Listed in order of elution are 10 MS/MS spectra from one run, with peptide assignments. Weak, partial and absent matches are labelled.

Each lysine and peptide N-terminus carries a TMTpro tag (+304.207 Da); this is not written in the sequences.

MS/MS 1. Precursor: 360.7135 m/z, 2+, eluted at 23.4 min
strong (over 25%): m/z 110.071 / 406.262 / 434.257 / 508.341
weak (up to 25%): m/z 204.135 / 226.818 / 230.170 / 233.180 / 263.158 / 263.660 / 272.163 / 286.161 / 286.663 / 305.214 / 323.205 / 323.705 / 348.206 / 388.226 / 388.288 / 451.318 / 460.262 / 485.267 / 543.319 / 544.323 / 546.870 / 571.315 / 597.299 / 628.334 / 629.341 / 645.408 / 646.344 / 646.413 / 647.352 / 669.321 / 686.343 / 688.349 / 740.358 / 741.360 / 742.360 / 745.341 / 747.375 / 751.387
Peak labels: none
Proposed sequence: no peptide assigned

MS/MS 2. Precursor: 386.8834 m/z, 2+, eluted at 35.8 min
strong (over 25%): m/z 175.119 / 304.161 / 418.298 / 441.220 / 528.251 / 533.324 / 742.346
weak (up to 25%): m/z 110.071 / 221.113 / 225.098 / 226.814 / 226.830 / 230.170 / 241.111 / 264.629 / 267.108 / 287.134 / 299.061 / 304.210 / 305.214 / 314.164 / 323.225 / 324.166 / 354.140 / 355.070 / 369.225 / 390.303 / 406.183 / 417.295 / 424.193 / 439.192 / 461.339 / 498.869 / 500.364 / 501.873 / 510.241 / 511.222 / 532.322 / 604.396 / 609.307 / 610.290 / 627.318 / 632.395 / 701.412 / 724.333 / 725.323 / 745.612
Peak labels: none
Proposed sequence: no peptide assigned
Seems to contain ions of: LDVSHER (3+), giving 175.119 is y1, 304.161 is y2, 441.220 is y3, 528.251 is y4, 533.324 is b2, 627.318 is y5, 632.395 is b3, 742.346 is y6

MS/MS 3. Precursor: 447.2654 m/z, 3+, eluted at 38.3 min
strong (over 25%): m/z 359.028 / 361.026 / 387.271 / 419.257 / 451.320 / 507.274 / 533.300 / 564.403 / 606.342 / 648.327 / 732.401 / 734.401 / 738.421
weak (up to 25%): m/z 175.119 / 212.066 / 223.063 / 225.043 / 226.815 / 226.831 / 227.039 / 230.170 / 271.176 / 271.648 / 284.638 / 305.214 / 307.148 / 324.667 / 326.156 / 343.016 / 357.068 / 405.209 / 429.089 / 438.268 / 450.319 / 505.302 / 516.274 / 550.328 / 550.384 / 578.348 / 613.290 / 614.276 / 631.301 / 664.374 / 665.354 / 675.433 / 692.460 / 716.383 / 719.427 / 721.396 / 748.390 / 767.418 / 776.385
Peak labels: none
Proposed sequence: no peptide assigned

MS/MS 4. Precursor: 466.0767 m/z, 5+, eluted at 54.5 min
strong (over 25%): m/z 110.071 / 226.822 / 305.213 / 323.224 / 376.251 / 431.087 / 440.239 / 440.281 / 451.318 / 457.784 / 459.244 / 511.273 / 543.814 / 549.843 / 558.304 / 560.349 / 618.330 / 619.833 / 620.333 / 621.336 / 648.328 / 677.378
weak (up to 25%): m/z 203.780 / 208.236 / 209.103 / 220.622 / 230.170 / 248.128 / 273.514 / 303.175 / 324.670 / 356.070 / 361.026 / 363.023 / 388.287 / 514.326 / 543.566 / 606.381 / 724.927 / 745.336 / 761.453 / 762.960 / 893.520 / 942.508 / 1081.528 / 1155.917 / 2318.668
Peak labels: none
Proposed sequence: unidentified

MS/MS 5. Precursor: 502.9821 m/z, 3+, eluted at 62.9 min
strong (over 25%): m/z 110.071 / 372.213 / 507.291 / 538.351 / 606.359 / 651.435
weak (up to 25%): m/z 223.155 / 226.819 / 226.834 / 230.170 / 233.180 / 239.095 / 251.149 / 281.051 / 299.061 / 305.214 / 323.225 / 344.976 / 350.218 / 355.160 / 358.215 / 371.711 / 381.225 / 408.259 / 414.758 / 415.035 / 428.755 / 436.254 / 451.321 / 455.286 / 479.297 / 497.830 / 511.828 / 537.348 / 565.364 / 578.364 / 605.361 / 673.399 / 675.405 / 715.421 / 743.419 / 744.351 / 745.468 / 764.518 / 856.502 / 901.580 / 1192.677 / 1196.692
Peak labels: 110.071 is imm H, 223.155 is internal HL-28, 251.149 is internal HL, 305.214 is intact tag, 350.218 is internal VHL, 372.213 is b4^2, 408.259 is a1, 428.755 is b5^2, 436.254 is b1, 451.321 is y1, 479.297 is a2, 507.291 is b2, 538.351 is y2, 578.364 is a3, 606.359 is b3, 651.435 is y3, 715.421 is a4, 743.419 is b4, 764.518 is y4, 856.502 is b5, 901.580 is y5
Proposed sequence: MAVHLISK, 0.98
Monoisotopic mass: 1505.9249 Da; From protein: Uncharacterized protein (Bd1235, Q6MNL3); Species: Bdellovibrio bacteriovorus

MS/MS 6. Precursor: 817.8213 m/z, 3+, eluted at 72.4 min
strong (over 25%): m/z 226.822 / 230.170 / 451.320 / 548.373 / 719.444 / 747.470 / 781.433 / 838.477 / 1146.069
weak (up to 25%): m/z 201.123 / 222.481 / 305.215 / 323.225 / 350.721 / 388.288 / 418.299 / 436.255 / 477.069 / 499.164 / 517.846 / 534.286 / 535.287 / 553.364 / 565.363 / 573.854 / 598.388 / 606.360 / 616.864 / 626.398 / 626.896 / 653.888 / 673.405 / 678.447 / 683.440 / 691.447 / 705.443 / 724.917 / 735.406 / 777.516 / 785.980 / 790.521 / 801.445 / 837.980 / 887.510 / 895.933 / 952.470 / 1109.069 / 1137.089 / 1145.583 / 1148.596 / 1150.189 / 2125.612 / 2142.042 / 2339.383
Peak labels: 305.215 is intact tag, 451.320 is y1, 565.363 is y2, 616.864 is b6^2, 653.888 is y9^2, 678.447 is y3, 777.516 is y4, 781.433 is b9^2, 837.980 is b10^2, 838.477 is b10^2 isotope, 887.510 is b11^2
Proposed sequence: FKGGFSTNNIVLNK, 0.95
Monoisotopic mass: 2450.4467 Da; From protein: Uncharacterized protein (Bd3433, Q6MHV2); Species: Bdellovibrio bacteriovorus

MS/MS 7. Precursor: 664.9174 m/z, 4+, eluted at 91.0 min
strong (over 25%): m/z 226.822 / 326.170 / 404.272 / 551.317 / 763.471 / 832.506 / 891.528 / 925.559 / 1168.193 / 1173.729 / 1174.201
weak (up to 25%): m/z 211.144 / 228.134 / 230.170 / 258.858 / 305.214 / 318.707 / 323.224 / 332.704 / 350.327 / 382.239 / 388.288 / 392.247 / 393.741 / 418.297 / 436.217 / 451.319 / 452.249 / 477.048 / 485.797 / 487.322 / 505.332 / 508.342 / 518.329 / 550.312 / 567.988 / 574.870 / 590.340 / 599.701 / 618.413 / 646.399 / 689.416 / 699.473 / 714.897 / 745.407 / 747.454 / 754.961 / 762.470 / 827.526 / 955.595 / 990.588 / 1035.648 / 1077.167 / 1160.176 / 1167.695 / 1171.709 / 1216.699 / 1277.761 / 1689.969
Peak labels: 305.214 is intact tag, 392.247 is b1, 404.272 is y4^2, 487.322 is b2-18, 505.332 is b2, 518.329 is y6^2, 574.870 is y7^2, 599.701 is y10^3, 618.413 is b3, 747.454 is b4, 754.961 is b8^2, 762.470 is internal EISK, 925.559 is b11^2, 955.595 is y11^2, 1035.648 is y6, 1277.761 is y8
Proposed sequence: SILEISKEILDLSKR, 0.95
Monoisotopic mass: 2655.6356 Da; From protein: Dihydrolipoamide acetyltransferase component of pyruvate dehydrogenase complex (pdhC, Q6MPR6); Species: Bdellovibrio bacteriovorus

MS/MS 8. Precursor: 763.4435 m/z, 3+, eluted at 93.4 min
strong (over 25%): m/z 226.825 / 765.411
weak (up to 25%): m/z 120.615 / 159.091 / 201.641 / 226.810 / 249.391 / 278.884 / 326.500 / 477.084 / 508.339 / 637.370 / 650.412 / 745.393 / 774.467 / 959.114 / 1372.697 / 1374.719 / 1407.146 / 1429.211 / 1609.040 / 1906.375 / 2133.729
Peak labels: none
Proposed sequence: unidentified

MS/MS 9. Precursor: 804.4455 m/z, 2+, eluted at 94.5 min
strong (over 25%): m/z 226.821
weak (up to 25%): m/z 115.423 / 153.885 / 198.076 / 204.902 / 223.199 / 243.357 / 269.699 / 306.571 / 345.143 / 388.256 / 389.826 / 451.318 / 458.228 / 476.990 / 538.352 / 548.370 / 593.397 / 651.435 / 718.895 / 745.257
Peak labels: none
Proposed sequence: unknown

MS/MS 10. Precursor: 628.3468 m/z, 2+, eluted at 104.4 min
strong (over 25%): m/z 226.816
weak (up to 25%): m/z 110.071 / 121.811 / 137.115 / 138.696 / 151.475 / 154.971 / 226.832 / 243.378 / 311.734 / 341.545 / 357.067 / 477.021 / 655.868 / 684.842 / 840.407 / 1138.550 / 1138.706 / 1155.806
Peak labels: none
Proposed sequence: unknown

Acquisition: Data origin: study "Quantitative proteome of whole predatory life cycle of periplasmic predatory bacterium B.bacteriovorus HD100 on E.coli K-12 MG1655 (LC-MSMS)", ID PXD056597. The sample is from Bdellovibrio bacteriovorus HD100. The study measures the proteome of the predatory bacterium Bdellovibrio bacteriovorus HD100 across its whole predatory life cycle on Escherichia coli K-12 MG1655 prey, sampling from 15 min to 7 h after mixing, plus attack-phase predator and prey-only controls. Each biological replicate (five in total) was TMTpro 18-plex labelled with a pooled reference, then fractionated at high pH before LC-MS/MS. Recorded for this sample: strain: HD100 and K-12 MG1655; material: cell pellet; genotype: wild type; medium: Ca/HEPES buffer. Digestion protease: trypsin. Source instrument: Orbitrap Fusion Lumos.